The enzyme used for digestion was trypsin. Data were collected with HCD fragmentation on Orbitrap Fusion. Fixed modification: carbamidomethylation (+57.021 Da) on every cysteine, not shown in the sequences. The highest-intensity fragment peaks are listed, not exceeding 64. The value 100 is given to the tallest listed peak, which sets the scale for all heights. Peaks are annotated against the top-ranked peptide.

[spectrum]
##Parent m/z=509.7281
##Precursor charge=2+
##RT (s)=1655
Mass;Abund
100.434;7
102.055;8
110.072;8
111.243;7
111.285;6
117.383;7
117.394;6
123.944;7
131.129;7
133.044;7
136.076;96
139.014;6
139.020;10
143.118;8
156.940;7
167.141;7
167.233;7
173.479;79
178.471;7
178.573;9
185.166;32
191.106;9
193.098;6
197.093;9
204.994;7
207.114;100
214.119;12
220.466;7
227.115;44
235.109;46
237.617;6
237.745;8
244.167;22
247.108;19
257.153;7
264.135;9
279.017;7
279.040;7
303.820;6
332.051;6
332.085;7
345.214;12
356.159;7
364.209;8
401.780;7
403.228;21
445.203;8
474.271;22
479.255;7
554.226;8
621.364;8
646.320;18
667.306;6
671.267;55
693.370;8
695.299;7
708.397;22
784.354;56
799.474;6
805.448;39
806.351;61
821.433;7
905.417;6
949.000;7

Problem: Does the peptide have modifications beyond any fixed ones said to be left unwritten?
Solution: Modifications to report: none.

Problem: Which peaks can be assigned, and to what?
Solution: E immonium at 102.055; H immonium at 110.072; Y immonium at 136.076; a2 at 207.114; y2 at 227.115; b2 at 235.109; y3 at 356.159; y6 at 671.267; y7 at 784.354

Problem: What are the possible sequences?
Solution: AYLGEEEHA
How sure: 0.98

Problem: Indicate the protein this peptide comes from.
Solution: High-affinity branched-chain amino acid ABC transporter, ATP binding protein (DVU_0550, Q72EM7), residues 254 to 262.

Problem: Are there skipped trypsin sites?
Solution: Zero missed sites.